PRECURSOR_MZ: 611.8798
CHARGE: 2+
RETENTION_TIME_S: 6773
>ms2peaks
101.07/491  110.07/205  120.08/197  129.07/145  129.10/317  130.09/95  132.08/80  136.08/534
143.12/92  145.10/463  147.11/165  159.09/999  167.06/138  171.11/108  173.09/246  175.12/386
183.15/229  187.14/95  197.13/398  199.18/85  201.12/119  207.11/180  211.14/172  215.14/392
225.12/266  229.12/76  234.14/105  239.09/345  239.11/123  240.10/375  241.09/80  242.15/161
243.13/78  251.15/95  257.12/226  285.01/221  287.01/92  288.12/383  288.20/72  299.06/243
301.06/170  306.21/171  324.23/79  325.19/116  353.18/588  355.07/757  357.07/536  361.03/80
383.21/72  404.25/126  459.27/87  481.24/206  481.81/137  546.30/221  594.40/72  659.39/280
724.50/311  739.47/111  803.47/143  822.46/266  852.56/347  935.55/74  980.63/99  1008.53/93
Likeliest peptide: ELQQIPILLR
Chance of being right: 99%
Other candidates: none in contention
Chemical formula: C56H99N15O15
Calculated mass: 1221.7445 Da
Precursor mass error: +0.4 ppm
Intensity explained: 27%
Bonds covered: 7 of 9
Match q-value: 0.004
Specificity: one end was not made by the enzyme
Peaks accounted for: 101.07 -> imm. Q, 175.12 -> y(1), 215.14 -> a(2), 225.12 -> b(2)-H2O, 243.13 -> b(2), 288.20 -> y(2), 306.21 -> y(5)++, 324.23 -> int(IPI), 353.18 -> b(3)-H2O, 481.24 -> b(4)-H2O, 594.40 -> y(5)-NH3, 724.50 -> y(6), 822.46 -> b(7), 852.56 -> y(7), 935.55 -> b(8), 980.63 -> y(8)

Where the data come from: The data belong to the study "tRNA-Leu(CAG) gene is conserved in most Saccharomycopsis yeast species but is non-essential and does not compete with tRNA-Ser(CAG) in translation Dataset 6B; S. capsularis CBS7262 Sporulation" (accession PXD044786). The sample was prepared from Saccharomycopsis capsularis. Protein digestion was performed with trypsin. Peptides were fragmented with HCD and the spectra were recorded on Q Exactive.